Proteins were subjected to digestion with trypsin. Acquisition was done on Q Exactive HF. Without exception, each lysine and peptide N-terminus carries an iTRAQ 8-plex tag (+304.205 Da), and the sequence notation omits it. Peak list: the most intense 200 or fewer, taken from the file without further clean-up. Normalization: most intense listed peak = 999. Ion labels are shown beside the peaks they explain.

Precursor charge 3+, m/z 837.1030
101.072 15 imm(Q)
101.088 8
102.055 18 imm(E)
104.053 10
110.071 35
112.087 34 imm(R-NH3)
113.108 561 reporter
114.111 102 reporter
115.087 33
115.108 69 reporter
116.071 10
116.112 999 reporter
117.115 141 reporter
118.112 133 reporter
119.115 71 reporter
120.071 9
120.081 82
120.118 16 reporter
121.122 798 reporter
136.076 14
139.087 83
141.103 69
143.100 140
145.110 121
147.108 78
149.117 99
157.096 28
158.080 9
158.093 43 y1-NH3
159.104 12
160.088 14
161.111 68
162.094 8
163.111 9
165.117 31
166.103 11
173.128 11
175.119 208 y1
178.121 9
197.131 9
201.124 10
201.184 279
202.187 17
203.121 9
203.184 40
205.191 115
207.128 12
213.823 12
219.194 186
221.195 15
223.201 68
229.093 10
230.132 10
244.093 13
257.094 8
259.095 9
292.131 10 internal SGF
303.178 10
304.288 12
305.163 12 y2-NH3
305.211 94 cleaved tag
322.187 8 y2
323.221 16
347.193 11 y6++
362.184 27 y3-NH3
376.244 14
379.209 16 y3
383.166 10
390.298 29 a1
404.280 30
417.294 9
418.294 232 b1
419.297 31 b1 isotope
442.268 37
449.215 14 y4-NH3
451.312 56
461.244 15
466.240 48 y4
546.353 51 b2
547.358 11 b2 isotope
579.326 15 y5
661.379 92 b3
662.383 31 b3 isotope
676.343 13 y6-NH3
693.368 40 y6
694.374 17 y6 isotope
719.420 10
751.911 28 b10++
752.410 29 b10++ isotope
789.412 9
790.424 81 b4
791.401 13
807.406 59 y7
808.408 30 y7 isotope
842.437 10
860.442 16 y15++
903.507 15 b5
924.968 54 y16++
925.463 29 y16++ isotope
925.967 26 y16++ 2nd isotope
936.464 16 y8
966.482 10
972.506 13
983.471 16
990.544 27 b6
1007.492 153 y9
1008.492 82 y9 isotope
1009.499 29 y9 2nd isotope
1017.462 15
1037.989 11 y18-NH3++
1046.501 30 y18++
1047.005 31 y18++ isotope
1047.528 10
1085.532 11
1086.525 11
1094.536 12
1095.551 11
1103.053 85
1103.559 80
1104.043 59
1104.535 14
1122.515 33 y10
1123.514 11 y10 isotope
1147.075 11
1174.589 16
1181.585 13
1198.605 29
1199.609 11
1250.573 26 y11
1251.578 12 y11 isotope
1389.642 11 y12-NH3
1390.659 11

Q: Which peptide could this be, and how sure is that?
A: {"LQDEISLRQDAENNLSGFR": 0.99}